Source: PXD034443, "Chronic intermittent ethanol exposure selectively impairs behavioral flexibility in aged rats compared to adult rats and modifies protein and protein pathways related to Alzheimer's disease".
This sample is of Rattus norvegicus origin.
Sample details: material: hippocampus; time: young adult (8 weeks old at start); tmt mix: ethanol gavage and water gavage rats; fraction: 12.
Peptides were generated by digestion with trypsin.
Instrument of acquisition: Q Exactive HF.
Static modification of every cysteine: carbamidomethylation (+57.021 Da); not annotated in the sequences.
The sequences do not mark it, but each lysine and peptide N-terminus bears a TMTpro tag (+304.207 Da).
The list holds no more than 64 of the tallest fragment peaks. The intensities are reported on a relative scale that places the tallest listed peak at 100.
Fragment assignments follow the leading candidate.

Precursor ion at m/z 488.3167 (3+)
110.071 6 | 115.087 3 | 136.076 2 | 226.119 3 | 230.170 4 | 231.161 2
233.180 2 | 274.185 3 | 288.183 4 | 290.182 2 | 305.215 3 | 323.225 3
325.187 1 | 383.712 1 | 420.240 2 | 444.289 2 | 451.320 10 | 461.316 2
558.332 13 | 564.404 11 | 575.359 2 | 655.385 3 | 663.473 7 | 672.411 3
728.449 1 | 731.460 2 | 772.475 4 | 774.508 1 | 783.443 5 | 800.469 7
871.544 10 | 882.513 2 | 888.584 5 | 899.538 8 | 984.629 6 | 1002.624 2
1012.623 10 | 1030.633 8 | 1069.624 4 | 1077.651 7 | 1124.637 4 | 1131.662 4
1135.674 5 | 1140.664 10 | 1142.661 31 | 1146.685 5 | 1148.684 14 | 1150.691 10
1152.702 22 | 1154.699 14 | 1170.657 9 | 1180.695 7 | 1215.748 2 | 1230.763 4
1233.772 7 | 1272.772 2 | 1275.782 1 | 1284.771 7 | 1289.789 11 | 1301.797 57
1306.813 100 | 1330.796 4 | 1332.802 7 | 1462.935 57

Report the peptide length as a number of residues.
The peptide is 7 residues long.

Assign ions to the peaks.
231.161 (b1 2+); 288.183 (b2 2+); 305.215 (intact tag); 451.320 (y1); 461.316 (b1); 558.332 (b2-NH3); 564.404 (y2); 575.359 (b2); 655.385 (b3-NH3); 663.473 (y3); 672.411 (b3); 772.475 (a4); 774.508 (y4-NH3); 783.443 (b4-NH3); 800.469 (b4); 871.544 (a5); 882.513 (b5-NH3); 888.584 (y5); 899.538 (b5); 984.629 (a6); 1002.624 (y6); 1012.623 (b6); 1462.935 (p)

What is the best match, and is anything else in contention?
RNPQVLK
Probability correct: 99%

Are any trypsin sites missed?
Yes, 1: after R1.

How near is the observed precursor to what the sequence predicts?
The calculated value is m/z 488.3165, and the resulting error is +0.4 ppm.

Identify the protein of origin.
Peptidyl-tRNA hydrolase 2, mitochondrial (Ptrh2, F6S1A7), residues 102 to 108.